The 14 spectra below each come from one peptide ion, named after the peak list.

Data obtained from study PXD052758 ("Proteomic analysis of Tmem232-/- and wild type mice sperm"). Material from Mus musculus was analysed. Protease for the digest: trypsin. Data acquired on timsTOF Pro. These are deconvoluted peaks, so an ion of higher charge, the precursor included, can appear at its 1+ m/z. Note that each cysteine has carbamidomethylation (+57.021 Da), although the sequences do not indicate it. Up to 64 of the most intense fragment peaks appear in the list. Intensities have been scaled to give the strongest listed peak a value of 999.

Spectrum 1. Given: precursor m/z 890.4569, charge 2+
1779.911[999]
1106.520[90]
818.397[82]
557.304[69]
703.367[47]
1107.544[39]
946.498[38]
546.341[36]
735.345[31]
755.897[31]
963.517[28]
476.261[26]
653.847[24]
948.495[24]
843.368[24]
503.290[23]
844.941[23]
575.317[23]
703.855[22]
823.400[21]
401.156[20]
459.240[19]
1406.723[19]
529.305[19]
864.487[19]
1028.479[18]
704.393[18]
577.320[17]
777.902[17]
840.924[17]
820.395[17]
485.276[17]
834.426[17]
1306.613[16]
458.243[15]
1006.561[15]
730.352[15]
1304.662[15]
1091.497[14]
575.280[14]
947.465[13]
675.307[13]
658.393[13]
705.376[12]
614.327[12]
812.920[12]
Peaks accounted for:
b(5)-H2O+: 458.243
y(4)-H2O+: 485.276
y(4)+: 503.290
b(6)-H2O+: 557.304
b(6)+: 575.317
y(5)-H2O+: 614.327
y(6)+: 703.367
b(14)-H2O++: 730.352
y(7)+: 818.397
b(8)+: 834.426
y(15)++: 840.924
y(8)+: 946.498
y(9)+: 1106.520
y(11)+: 1304.662
precursor+: 1779.911
ID: VGAFTVVCKDAEEAKR
Estimated confidence: firm
Mods: only the fixed ones | Precursor error: +0.4 ppm | Bond coverage: 8 of 15 | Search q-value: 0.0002 | Protein's organism: Mus musculus

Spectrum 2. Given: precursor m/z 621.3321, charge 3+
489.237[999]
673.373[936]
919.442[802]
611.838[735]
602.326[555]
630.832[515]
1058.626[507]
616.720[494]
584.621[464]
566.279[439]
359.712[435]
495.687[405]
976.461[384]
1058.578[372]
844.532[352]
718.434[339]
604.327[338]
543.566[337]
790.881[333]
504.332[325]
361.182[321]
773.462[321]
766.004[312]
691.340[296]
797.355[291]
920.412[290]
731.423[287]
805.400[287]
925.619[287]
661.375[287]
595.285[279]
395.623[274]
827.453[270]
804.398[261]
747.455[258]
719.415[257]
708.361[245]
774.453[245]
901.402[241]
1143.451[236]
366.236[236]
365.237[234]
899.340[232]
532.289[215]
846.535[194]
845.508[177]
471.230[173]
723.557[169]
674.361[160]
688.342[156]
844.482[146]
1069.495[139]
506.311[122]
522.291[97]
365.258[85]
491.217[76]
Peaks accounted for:
y(3)+: 361.182
y(4)-H2O+: 471.230
y(4)+: 489.237
b(5)+: 506.311
y(5)+: 602.326
b(13)++: 630.832
y(6)+: 673.373
b(8)+: 773.462
y(7)+: 804.398
y(8)-H2O+: 901.402
y(8)+: 919.442
ID: LLHAAPGLAVDMAIQEGR
Estimated confidence: good
Mods: none | Precursor error: -7.3 ppm | Bond coverage: 8 of 17 | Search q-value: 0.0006 | Protein's organism: Mus musculus

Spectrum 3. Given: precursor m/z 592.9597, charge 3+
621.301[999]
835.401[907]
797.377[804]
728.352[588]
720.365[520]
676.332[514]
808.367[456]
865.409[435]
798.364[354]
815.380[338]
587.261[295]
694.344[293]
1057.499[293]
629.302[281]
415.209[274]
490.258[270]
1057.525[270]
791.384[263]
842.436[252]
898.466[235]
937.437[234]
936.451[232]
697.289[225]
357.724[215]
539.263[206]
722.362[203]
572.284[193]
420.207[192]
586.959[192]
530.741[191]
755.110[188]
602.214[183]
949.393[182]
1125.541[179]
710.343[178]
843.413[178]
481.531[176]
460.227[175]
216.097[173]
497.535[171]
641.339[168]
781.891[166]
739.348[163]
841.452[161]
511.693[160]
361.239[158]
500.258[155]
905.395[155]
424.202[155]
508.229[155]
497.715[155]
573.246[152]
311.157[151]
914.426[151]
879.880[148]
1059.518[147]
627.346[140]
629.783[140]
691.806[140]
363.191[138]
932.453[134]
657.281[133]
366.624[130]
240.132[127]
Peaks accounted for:
b(2)+: 216.097
y(5)++: 311.157
y(4)+: 490.258
precursor-H2O+++: 586.959
y(5)+: 621.301
b(7)-H2O+: 710.343
y(6)+: 720.365
b(7)+: 728.352
y(7)+: 835.401
b(8)+: 841.452
y(8)+: 936.451
b(10)+: 1057.525
ID: SQEKPASITDVMLDSR
Estimated confidence: good
Mods: none | Precursor error: -8.5 ppm | Bond coverage: 7 of 15 | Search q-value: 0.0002 | Protein's organism: Mus musculus

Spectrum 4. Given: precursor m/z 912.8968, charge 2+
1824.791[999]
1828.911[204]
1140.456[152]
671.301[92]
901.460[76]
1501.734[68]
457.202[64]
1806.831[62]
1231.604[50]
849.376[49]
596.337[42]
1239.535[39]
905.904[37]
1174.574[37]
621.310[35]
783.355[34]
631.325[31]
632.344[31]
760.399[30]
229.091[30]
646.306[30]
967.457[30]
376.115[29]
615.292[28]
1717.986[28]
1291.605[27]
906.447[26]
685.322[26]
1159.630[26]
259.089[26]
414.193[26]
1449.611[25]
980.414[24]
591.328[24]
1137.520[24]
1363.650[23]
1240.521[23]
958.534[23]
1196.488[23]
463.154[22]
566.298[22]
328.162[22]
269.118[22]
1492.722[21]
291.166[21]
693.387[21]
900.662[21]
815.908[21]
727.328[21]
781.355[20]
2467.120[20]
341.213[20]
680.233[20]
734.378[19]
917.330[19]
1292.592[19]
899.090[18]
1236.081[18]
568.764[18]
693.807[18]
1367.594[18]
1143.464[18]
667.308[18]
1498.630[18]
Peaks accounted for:
y(3)+: 291.166
b(3)+: 376.115
b(4)+: 463.154
y(6)+: 631.325
y(11)+: 1174.574
y(12)+: 1231.604
precursor+: 1824.791
ID: MEDSMGGCGIRPWGSGK
Estimated confidence: good
Mods: only the fixed ones | Precursor error: +2.0 ppm | Bond coverage: 6 of 16 | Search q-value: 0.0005 | Protein's organism: Mus musculus

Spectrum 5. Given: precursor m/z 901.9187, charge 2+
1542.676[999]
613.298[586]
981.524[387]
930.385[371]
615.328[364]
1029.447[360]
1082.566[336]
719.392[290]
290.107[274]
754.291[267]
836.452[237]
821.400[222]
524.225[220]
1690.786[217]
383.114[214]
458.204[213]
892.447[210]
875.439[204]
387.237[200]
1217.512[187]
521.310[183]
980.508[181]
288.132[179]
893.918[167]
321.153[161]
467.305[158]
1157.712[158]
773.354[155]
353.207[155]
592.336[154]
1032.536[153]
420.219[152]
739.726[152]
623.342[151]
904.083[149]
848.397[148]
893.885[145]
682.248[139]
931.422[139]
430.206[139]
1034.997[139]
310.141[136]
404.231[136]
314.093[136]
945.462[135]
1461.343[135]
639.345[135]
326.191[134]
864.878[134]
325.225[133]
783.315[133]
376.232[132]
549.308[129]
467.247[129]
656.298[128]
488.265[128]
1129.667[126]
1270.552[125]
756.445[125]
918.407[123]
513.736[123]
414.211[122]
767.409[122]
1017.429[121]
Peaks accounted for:
y(6)+: 783.315
y(7)+: 930.385
y(8)+: 1029.447
y(10)+: 1217.512
y(13)+: 1542.676
ID: FIPVEGMVFCSTQCK
Estimated confidence: good
Mods: only the fixed ones | Precursor error: +1.5 ppm | Bond coverage: 5 of 14 | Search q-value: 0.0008 | Protein's organism: Mus musculus

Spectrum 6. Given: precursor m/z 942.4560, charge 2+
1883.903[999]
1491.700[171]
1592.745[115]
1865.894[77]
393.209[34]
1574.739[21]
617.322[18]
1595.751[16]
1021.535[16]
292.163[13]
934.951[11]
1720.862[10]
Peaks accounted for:
b(2)+: 292.163
b(3)+: 393.209
y(5)+: 617.322
y(8)+: 1021.535
y(12)+: 1491.700
y(13)-H2O+: 1574.739
y(13)+: 1592.745
y(14)+: 1720.862
precursor+: 1883.903
ID: YKTPDEEFKEVEVDR
Estimated confidence: good
Mods: none | Precursor error: +1.4 ppm | Bond coverage: 5 of 14 | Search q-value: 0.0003 | Protein's organism: Mus musculus

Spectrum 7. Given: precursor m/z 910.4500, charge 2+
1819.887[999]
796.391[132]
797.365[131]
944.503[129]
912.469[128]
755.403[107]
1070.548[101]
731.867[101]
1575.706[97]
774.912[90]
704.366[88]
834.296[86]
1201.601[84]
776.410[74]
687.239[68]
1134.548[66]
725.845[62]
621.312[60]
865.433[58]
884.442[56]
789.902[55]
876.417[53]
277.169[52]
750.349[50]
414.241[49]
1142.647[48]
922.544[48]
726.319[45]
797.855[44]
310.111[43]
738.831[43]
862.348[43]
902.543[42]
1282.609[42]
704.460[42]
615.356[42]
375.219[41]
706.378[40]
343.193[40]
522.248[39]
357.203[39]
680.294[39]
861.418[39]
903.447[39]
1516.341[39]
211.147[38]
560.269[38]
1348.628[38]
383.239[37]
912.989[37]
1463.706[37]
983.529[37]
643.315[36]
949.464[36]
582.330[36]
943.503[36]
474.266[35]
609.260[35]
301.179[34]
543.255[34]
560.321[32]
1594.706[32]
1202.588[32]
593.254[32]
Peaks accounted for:
y(3)+: 383.239
b(6)+: 750.349
y(7)+: 755.403
y(14)++: 796.391
y(8)+: 884.442
y(9)+: 983.529
y(10)+: 1070.548
y(11)+: 1201.601
y(13)+: 1463.706
precursor+: 1819.887
ID: DLKDFMSVELSDGHVK
Estimated confidence: good
Mods: none | Precursor error: +1.8 ppm | Bond coverage: 8 of 15 | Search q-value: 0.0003 | Protein's organism: Mus musculus

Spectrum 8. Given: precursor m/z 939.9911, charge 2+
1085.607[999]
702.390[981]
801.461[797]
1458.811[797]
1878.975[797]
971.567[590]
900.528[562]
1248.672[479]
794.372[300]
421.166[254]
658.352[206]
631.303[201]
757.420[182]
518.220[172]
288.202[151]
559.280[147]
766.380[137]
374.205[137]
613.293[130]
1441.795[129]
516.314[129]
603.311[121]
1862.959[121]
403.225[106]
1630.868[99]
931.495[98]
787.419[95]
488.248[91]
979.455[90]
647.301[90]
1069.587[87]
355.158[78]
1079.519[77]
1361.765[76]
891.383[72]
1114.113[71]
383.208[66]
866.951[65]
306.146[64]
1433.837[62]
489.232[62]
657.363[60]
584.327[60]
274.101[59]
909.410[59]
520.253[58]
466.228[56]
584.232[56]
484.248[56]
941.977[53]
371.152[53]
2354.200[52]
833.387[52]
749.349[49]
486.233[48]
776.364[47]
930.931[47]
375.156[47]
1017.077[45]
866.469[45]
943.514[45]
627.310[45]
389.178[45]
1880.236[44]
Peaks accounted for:
TGD internal: 274.101
y(2)+: 288.202
b(3)+: 306.146
PLY internal: 374.205
y(3)+: 403.225
b(4)+: 421.166
PLYN internal: 488.248
DPLY internal: 489.232
y(4)+: 516.314
b(5)+: 518.220
a(6)+: 603.311
b(6)-H2O+: 613.293
b(6)+: 631.303
PLYNAV internal: 658.352
y(5)+: 702.390
a(7)+: 766.380
b(7)-H2O+: 776.364
y(13)++: 787.419
b(7)+: 794.372
y(6)+: 801.461
y(15)++: 866.469
b(8)-NH3+: 891.383
y(7)+: 900.528
precursor-NH3++: 931.495
y(8)+: 971.567
b(9)+: 979.455
y(9)+: 1085.607
y(10)+: 1248.672
y(11)+: 1361.765
y(12)-NH3+: 1441.795
y(12)+: 1458.811
y(14)+: 1630.868
precursor+: 1878.975
ID: FTGDPLYNAVVWLDLR
Estimated confidence: firm
Mods: none | Precursor error: +0.0 ppm | Bond coverage: 14 of 15 | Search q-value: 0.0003 | Protein's organism: Mus musculus

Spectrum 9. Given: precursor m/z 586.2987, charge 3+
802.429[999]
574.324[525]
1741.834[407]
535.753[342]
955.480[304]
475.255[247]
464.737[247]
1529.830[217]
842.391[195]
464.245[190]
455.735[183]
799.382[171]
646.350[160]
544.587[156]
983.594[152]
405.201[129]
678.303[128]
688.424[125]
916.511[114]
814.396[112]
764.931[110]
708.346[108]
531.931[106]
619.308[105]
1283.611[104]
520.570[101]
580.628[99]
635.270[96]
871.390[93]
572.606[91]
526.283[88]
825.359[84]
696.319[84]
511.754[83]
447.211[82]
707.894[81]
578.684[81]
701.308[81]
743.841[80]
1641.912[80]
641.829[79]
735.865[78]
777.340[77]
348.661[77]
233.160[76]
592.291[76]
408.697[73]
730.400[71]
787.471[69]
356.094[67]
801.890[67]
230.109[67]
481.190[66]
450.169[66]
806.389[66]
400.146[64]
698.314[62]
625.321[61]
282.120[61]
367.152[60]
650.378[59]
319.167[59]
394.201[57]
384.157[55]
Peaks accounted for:
y(4)+: 475.255
b(8)++: 535.753
y(5)+: 574.324
precursor-NH3+++: 580.628
b(9)++: 592.291
b(10)++: 641.829
b(5)-NH3+: 678.303
y(7)+: 802.429
y(13)-NH3++: 806.389
a(6)+: 814.396
b(6)-NH3+: 825.359
b(6)+: 842.391
b(7)+: 955.480
ID: KCYKDFLDLVEQAK
Estimated confidence: good
Mods: only the fixed ones | Precursor error: -7.0 ppm | Bond coverage: 5 of 13 | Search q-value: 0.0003 | Protein's organism: Mus musculus

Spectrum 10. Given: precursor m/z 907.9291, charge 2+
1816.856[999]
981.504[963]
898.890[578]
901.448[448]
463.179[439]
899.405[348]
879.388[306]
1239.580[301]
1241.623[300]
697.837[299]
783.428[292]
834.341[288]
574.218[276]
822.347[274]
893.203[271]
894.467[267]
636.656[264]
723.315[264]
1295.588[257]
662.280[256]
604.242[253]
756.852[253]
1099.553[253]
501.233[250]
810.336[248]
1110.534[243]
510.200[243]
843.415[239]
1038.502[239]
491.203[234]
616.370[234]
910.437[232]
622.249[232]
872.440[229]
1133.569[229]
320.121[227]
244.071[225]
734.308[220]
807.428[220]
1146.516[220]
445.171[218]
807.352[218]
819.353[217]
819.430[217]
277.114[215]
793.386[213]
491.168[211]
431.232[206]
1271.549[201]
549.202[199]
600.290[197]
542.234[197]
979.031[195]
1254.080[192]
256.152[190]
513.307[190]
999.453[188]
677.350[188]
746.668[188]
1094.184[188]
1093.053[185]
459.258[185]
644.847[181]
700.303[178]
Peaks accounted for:
b(4)-H2O+: 445.171
b(4)+: 463.179
y(6)+: 616.370
b(7)+: 834.341
y(8)+: 894.467
precursor-NH3++: 899.405
y(9)+: 981.504
y(10)+: 1110.534
y(11)+: 1239.580
ID: GEFELEESYDGGTILR
Estimated confidence: good
Mods: none | Precursor error: +3.6 ppm | Bond coverage: 6 of 15 | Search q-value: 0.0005 | Protein's organism: Mus musculus

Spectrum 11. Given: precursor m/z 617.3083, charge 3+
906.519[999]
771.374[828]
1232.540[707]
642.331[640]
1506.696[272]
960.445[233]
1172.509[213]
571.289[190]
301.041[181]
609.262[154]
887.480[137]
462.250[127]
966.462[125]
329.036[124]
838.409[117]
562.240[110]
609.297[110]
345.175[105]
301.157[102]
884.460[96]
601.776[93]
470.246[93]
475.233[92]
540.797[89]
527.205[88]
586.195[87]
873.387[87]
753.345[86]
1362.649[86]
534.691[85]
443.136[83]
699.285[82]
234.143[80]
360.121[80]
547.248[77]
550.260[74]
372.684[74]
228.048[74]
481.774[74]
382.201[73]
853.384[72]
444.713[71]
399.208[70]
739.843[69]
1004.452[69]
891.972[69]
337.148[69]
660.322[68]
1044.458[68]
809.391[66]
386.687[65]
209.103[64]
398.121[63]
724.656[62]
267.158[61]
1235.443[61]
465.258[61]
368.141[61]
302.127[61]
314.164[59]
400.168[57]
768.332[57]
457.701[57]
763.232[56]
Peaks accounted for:
LSGS internal: 345.175
y(3)+: 399.208
y(4)+: 470.246
y(5)+: 571.289
y(6)+: 642.331
y(7)+: 771.374
b(8)+: 838.409
y(8)+: 884.460
b(9)+: 966.462
b(13)-H2O+: 1362.649
ID: LHQLSGSDQLEATAHSR
Estimated confidence: good
Mods: none | Precursor error: -2.6 ppm | Bond coverage: 7 of 16 | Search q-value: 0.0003 | Protein's organism: Mus musculus

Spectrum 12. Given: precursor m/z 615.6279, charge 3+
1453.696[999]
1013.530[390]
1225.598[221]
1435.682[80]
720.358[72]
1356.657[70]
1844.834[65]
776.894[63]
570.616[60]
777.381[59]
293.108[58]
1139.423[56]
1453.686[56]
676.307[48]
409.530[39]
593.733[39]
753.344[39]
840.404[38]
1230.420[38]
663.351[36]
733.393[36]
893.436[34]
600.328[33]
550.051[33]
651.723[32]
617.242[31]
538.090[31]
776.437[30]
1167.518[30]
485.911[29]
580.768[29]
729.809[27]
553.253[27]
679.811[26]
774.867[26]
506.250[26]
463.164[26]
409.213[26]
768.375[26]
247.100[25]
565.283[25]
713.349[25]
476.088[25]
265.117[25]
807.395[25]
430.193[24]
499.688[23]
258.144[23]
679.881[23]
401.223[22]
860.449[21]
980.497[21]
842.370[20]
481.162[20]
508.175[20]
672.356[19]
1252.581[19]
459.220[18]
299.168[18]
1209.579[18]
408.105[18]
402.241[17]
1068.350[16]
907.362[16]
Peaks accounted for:
a(2)+: 265.117
b(2)+: 293.108
PDFV internal: 459.220
y(6)+: 720.358
y(13)-NH3++: 768.375
y(13)++: 776.894
y(8)+: 1013.530
y(10)+: 1225.598
y(11)+: 1356.657
y(12)-H2O+: 1435.682
y(12)+: 1453.696
ID: EYVPMPDHRPDFVSR
Estimated confidence: good
Mods: none | Precursor error: -3.1 ppm | Bond coverage: 6 of 14 | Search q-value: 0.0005 | Protein's organism: Mus musculus

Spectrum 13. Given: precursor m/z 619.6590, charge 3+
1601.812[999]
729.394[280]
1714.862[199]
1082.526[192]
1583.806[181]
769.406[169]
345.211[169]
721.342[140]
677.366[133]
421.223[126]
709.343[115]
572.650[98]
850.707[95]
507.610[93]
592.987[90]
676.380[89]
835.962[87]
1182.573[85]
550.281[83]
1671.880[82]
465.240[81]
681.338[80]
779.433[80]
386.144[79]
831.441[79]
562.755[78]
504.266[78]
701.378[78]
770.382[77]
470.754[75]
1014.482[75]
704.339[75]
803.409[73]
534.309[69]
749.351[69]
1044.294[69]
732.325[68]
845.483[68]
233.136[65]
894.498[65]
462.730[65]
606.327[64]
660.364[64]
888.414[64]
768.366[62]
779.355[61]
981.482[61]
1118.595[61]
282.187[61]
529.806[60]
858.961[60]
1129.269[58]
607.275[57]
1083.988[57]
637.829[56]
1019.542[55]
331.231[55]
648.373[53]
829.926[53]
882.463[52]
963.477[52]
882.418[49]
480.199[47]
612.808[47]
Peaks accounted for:
y(3)+: 345.211
PSHV internal: 421.223
y(5)+: 606.327
b(7)+: 676.380
y(6)+: 721.342
y(8)-H2O+: 963.477
y(8)+: 981.482
y(9)+: 1082.526
b(11)-H2O+: 1118.595
y(14)-H2O+: 1583.806
y(14)+: 1601.812
y(15)+: 1714.862
ID: AALPSHVVTM[Oxidation]LDNFPTK
Estimated confidence: firm
Mods: oxidation on M10 | Precursor error: +2.7 ppm | Bond coverage: 8 of 16 | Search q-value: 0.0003 | Protein's organism: Mus musculus

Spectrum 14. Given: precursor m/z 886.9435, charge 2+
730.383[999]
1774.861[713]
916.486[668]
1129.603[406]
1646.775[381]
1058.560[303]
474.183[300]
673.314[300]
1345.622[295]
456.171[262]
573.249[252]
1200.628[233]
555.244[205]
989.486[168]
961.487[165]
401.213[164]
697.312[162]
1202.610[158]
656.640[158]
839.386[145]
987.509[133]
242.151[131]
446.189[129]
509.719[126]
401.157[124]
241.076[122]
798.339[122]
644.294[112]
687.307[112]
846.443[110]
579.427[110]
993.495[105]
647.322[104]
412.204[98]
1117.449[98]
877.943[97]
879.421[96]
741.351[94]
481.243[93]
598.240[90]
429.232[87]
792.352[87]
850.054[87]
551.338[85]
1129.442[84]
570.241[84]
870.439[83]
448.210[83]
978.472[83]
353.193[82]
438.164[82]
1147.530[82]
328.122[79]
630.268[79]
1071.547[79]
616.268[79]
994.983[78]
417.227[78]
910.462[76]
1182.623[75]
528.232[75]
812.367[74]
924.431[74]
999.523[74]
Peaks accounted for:
AVA internal: 242.151
a(5)+: 446.189
b(5)-H2O+: 456.171
b(5)+: 474.183
b(6)-H2O+: 555.244
b(6)+: 573.249
b(7)+: 644.294
b(8)-H2O+: 697.312
y(7)+: 730.383
b(10)-H2O+: 839.386
precursor-H2O++: 877.943
y(9)+: 916.486
y(10)+: 987.509
y(11)+: 1058.560
y(12)+: 1129.603
y(13)-H2O+: 1182.623
y(13)+: 1200.628
ID: EESGAVAAAASVPAQSTAR
Estimated confidence: good
Mods: none | Precursor error: +1.3 ppm | Bond coverage: 7 of 18 | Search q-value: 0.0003 | Protein's organism: Mus musculus